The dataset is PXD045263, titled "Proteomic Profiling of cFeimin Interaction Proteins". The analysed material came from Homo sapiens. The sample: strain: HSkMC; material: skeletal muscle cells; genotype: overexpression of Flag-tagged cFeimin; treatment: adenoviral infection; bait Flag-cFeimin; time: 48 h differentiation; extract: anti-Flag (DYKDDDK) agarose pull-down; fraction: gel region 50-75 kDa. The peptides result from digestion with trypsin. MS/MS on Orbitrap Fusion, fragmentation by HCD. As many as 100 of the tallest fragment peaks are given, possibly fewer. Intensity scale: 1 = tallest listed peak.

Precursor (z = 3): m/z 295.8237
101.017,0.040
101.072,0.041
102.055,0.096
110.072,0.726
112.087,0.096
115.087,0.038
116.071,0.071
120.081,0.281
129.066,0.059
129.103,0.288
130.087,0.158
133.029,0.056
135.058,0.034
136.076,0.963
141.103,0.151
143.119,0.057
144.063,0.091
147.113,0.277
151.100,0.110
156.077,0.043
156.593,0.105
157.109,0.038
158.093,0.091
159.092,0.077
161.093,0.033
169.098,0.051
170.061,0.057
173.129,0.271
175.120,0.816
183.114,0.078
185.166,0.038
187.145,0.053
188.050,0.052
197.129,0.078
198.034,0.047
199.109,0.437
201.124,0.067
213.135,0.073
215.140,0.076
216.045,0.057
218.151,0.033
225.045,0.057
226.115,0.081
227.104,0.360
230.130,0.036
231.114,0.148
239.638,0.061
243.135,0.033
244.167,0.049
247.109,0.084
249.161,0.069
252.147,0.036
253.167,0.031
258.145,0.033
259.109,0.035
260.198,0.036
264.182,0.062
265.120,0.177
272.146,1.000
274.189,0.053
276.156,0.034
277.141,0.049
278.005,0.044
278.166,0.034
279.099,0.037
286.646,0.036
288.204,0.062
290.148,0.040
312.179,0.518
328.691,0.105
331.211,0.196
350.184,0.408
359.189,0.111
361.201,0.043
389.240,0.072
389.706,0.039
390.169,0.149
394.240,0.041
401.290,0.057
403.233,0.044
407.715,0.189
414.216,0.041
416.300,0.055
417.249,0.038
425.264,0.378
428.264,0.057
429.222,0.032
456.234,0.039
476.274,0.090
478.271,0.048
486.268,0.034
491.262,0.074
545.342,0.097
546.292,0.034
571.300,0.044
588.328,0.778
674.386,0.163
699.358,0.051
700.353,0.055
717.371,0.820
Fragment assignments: 272.146 -> y6^3, 136.076 -> imm. Y, 717.371 -> y5, 175.120 -> y1, 588.328 -> y4, 110.072 -> imm. H, 312.179 -> y2, 199.109 -> internal-PE-CO, 350.184 -> y5-H2O^2, 425.264 -> y3, 227.104 -> internal-PE, 407.715 -> y6^2, 141.103 -> a2, 390.169 -> internal-PEY, 359.189 -> y5^2, 156.593 -> y2^2, 102.055 -> imm. E, 112.087 -> imm. R-NH3, 158.093 -> y1-NH3, 213.135 -> y3^2, 169.098 -> b2, 699.358 -> y5-H2O, 571.300 -> y4-NH3, 414.216 -> internal-YLH, 290.148 -> parent-NH3^3, 157.109 -> y1-H2O
Assignment: APEYLHR (99%)
Mods: none | Monoisotopic mass: 884.4505 Da | Mass error: -1.3 ppm | Share of listed intensity explained: 61% | Cleavages seen: 6 of 6 | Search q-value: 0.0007 | Source protein: Ras GTPase-activating protein-binding protein 2 (G3BP2, Q9UN86) | Protein positions: 26-32 | Precursor neutral mass: 884.449 Da | Stretches of unproven order: none